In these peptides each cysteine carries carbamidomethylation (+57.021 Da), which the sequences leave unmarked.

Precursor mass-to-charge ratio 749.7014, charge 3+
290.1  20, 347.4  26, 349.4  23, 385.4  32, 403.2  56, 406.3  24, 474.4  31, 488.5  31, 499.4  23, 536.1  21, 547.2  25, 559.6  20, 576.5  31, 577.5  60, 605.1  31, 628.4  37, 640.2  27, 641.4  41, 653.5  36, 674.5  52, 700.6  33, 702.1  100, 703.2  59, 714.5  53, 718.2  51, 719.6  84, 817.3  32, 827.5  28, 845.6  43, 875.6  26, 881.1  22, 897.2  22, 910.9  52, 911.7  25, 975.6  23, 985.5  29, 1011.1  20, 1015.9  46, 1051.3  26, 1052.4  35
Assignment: K(+27.99)ASGDKETPPAEGEGHEAPIAK (unlikely, 25%); alternatively KAS(+27.99)GDKETPPAEGEGHEAPIAK (unlikely, 5%); alternatively (+27.99)-KASGDKETPPAEGEGHEAPIAK (unlikely, 5%); alternatively something unlisted (likely, 65%)
Peak identities for the leading candidate: y5 499.4, b11-H2O^2 or b11-NH3^2 547.2, y12^2 605.1, y6 628.4, y13^2 653.5, y14^2 702.1, y16^2 817.3, b8-H2O 827.5, b8 845.6, y17^2 881.1, b18^2 910.9, b20^2 1015.9, b21^2 1051.3

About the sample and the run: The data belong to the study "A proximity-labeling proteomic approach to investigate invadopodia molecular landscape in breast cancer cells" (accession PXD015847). Sample source (organism): Homo sapiens. Experimental condition: strain: MDA-MB-231; material: cells; extract: avidin pulldown of biotinylated proteins. Digestion: trypsin. The mass spectrometer was LTQ Orbitrap Velos. Expect fragment mass errors of up to 0.5 m/z.